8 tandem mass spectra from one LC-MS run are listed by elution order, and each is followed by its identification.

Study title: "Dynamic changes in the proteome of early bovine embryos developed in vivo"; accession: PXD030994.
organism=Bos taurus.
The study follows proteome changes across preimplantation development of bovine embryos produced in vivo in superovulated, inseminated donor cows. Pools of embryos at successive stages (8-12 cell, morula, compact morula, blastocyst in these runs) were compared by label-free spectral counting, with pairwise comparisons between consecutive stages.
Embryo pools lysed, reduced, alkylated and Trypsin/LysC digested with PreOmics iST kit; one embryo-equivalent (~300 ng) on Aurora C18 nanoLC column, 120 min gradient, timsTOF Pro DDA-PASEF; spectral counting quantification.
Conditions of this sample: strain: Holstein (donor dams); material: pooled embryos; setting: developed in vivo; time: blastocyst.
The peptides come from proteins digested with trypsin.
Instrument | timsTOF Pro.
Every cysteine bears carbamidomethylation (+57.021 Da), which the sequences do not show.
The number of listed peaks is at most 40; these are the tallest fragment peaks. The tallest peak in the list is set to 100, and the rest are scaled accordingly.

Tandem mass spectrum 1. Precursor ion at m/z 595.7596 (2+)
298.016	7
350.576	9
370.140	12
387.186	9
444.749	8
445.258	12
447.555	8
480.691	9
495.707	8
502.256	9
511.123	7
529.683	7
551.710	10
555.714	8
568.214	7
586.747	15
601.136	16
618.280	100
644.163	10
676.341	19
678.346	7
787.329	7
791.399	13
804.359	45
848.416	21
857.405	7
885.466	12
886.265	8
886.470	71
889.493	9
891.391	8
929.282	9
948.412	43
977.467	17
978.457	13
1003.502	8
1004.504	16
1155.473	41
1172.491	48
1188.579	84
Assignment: QNGSWGQEER
Conf.: 90%
Close rivals: none close
PTMs: none
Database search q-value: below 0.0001
Neutral mass: 1189.505 Da
Marked peaks: 370.14 = b4-NH3; 586.75 = prec-H2O 2+; 618.28 = y5; 787.33 = y6-NH3; 804.36 = y6; 891.39 = y7; 948.41 = y8

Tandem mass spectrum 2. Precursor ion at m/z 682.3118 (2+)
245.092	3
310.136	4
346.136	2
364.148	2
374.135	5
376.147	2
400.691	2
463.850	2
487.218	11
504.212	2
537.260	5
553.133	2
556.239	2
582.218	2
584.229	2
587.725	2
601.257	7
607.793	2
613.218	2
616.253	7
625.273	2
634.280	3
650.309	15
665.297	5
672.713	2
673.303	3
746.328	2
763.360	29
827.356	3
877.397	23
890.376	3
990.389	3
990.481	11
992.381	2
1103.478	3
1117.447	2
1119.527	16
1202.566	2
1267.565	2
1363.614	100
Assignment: M[+15.9949]PEAVGTDPSTSR
Conf.: 85%
Close rivals: other (15%)
PTMs: oxidation on M1
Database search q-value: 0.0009
Neutral mass: 1362.609 Da
Marked peaks: 245.09 = b2; 310.14 = b3-CH4SO; 346.14 = a3; 374.14 = b3; 537.26 = b6-CH4SO; 601.26 = b6; 650.31 = prec-CH4SO 2+; 673.30 = prec-H2O 2+; 746.33 = y7-NH3; 763.36 = y7; 990.48 = y10; 1119.53 = y11; 1363.61 = prec

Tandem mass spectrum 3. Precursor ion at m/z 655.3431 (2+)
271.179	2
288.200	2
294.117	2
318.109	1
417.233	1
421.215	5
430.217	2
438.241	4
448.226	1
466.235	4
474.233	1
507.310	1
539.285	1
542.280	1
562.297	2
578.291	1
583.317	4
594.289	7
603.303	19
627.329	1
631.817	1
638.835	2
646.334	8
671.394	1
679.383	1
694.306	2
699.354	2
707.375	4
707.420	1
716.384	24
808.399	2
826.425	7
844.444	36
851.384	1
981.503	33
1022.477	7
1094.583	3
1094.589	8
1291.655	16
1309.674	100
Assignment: GSALHQLGEELR
Conf.: 99%
Close rivals: none close
PTMs: none
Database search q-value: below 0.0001
Neutral mass: 1308.672 Da
Marked peaks: 288.20 = y2; 438.24 = a5; 448.23 = b5-H2O; 466.24 = b5; 539.29 = y9-NH3 2+; 583.32 = y10 2+; 594.29 = b6; 603.30 = y5; 646.33 = prec-H2O 2+; 679.38 = a7; 699.35 = y6-NH3; 707.38 = b7; 716.38 = y6; 826.43 = y7-H2O; 844.44 = y7; 981.50 = y8; 1022.48 = b10; 1094.59 = y9; 1309.67 = prec

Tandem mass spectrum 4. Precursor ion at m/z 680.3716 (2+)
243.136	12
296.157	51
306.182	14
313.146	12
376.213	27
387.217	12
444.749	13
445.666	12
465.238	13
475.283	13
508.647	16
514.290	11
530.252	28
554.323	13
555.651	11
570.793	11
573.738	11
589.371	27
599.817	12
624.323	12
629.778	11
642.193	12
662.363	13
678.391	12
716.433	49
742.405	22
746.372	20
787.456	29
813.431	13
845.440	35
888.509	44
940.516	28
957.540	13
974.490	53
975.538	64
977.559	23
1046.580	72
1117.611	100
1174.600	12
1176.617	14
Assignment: EIAASTAQLVAASK
Conf.: 99%
Close rivals: none close
PTMs: none
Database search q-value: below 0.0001
Neutral mass: 1358.729 Da
Marked peaks: 243.14 = b2; 296.16 = b3-H2O; 376.21 = y4; 444.75 = y9 2+; 475.28 = y5; 716.43 = y7; 787.46 = y8; 888.51 = y9; 957.54 = y10-H2O; 975.54 = y10; 1046.58 = y11; 1117.61 = y12

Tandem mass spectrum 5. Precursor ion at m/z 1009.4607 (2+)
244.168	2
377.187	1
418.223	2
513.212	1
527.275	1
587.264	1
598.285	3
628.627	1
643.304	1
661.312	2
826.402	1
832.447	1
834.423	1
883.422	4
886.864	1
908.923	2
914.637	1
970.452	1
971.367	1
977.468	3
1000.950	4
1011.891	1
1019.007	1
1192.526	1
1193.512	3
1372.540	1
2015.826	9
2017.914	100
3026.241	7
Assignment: SLM[+15.9949]HLDLGSNCLQDDGVK
Conf.: 90%
Close rivals: none close
PTMs: oxidation on M3
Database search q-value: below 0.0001
Neutral mass: 2016.907 Da
Marked peaks: 418.22 = y4; 643.30 = y6-H2O; 661.31 = y6; 826.40 = b7; 883.42 = b8; 886.86 = b16 2+; 970.45 = b9; 1000.95 = prec-NH3 2+; 2017.91 = prec

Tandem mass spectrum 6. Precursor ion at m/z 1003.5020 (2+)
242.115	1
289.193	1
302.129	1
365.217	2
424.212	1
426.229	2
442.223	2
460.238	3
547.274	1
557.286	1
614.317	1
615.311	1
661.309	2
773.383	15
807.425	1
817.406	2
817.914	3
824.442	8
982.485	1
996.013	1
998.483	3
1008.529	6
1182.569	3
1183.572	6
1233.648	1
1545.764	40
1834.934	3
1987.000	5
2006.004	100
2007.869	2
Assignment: ATSLSPGPLPSPQPEGSDLR
Conf.: 90%
Close rivals: none close
PTMs: none
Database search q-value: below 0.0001
Neutral mass: 2004.989 Da
Marked peaks: 242.12 = b3-H2O; 365.22 = int(PGPL); 442.22 = b5-H2O; 460.24 = b5; 547.27 = y5; 557.29 = b6; 614.32 = b7; 773.38 = y7; 817.41 = y16 2+; 817.91 = y16 2+ 13C; 824.44 = b9; 998.48 = y9; 1008.53 = b11; 1182.57 = y11; 1233.65 = b13; 2006.00 = prec

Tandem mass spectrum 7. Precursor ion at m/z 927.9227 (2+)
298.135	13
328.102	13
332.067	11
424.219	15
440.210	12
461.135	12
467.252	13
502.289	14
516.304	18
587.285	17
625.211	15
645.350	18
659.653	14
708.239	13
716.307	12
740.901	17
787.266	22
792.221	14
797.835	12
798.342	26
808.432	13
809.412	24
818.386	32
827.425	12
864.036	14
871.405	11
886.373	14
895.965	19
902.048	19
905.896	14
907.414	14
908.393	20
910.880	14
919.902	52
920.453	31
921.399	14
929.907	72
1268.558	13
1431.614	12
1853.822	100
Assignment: FLYYSDEEYEVIER
Conf.: 90%
Close rivals: none close
PTMs: none
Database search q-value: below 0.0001
Neutral mass: 1853.831 Da
Marked peaks: 424.22 = b3; 516.30 = y4; 587.29 = b4; 645.35 = y5; 716.31 = y11 2+; 797.84 = y12 2+; 808.43 = y6; 920.45 = y7-NH3; 1268.56 = y10; 1431.61 = y11

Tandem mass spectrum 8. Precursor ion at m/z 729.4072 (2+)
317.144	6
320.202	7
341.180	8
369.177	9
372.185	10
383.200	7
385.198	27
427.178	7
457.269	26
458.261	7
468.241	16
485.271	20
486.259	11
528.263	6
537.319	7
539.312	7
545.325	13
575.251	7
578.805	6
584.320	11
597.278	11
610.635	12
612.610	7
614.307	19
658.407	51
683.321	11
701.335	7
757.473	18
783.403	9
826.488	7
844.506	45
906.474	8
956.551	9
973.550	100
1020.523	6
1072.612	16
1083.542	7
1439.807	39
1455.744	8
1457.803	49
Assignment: LGTNVESVLDAVIK
Conf.: 90%
Close rivals: none close
PTMs: none
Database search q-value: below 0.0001
Neutral mass: 1456.800 Da
Marked peaks: 369.18 = b4-NH3; 372.19 = int(GTNV); 457.27 = a5; 468.24 = b5-NH3; 485.27 = b5; 545.33 = y5; 597.28 = b6-NH3; 614.31 = b6; 658.41 = y6; 683.32 = b7-H2O; 701.34 = b7; 757.47 = y7; 826.49 = y8-H2O; 844.51 = y8; 973.55 = y9; 1072.61 = y10; 1457.80 = prec